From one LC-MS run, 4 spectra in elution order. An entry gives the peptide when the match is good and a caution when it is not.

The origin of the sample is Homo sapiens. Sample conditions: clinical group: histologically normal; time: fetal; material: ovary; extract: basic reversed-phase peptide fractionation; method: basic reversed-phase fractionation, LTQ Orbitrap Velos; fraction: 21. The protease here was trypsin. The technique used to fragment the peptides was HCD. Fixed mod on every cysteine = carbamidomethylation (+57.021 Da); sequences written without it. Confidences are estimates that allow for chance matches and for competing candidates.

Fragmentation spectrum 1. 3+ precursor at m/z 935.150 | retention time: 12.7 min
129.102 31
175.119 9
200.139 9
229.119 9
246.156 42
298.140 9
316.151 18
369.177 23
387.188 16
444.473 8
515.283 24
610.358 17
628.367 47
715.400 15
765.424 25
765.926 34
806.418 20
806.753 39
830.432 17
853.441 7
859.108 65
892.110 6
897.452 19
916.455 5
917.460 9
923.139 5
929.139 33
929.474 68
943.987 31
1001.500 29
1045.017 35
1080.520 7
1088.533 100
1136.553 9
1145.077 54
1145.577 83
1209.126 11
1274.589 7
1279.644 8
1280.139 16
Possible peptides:
1. LDSAKLSSDQNDKAASAAREELKEAR: probable
Annotation: 175.119 y1, 200.139 int. AK, 229.119 b2, 246.156 y2, 298.140 b3-H2O, 316.151 b3, 369.177 b4-H2O, 387.188 b4, 515.283 b5, 610.358 b6-H2O, 628.367 b6, 715.400 b7, 765.424 y14++, 765.926 y14++ iso1, 859.108 y24+++, 897.452 y25+++, 917.460 b9, 929.139 precursor-H2O+++, 929.474 precursor-NH3+++, 943.987 y17++, 1001.500 y18++, 1045.017 y19++, 1088.533 y20++, 1136.553 y21-NH3++, 1145.077 y21++, 1145.577 y21++ iso1, 1209.126 y22++, 1274.589 b12, 1279.644 b24++, 1280.139 b24++ iso1

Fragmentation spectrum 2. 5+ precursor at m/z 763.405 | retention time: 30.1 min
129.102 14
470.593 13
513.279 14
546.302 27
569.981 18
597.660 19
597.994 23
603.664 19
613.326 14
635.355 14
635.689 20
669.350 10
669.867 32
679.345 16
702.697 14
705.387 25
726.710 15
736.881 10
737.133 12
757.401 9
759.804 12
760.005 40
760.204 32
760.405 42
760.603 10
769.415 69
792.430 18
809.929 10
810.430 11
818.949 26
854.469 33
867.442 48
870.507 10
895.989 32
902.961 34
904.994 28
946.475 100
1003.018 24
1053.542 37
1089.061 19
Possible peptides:
1. KQSKPVTTPEEIAQVATISAN(deam)GDKEIGNIISDAMKK: probable
Annotation: 129.102 y1-H2O, 470.593 b13+++, 513.279 b14+++, 546.302 b15+++, 569.981 b16+++, 603.664 b17+++, 613.326 b11++, 669.867 b12++, 679.345 y6, 702.697 y20+++, 705.387 b13++, 759.804 precursor-H2O^5, 760.005 precursor-NH3^5, 760.204 precursor-NH3^5 iso1, 760.405 b14-H2O++, 769.415 b14++, 792.430 y7, 809.929 y15++, 810.430 b15-NH3++, 818.949 b15++, 854.469 b16++, 867.442 y16++, 870.507 b8, 895.989 b17-H2O++, 902.961 y17++, 904.994 b17++, 946.475 y18++, 1003.018 y19++, 1053.542 y20++, 1089.061 y21++

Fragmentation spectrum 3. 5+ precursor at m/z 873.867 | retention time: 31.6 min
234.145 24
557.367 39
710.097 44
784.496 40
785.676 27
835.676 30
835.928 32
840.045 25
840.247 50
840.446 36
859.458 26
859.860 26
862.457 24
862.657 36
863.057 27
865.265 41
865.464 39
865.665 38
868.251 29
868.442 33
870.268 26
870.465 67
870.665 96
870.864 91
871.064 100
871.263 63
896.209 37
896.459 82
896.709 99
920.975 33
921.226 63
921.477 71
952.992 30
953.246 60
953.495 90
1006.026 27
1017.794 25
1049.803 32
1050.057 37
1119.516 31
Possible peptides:
1. AVEEKIEWLESHQDADIEDFKAKKKELEEIVQPIISK: possible
Annotation: 234.145 y2, 557.367 y5, 710.097 y18+++, 784.496 y7, 870.268 precursor-H2O^5, 870.465 precursor-NH3^5, 870.665 precursor-NH3^5 iso1, 870.864 precursor-NH3^5 iso2, 871.064 precursor-NH3^5 iso3, 1119.516 b19++

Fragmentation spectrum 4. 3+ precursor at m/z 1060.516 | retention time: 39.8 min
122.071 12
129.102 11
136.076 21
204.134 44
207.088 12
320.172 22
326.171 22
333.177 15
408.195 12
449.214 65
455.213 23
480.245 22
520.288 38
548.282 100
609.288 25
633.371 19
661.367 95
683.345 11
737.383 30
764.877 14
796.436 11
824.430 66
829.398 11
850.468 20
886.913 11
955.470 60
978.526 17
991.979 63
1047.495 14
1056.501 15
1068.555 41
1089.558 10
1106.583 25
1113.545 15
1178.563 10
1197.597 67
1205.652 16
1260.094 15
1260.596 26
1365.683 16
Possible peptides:
1. (ac)-HGLEVIYTIEPIDEYCVQQLKEFEGK: confident
Annotation: 129.102 y1-H2O, 136.076 Imm-Y, 204.134 y2, 326.171 int. PID, 333.177 y3, 455.213 int. EPID, 480.245 y4, 609.288 y5, 683.345 y11++, 737.383 y6, 764.877 y12++, 829.398 y13++, 850.468 y7, 886.913 y14++, 978.526 y8, 991.979 y16++, 1047.495 y17-H2O++, 1056.501 y17++, 1089.558 y9-NH3, 1106.583 y9, 1205.652 y10, 1365.683 y11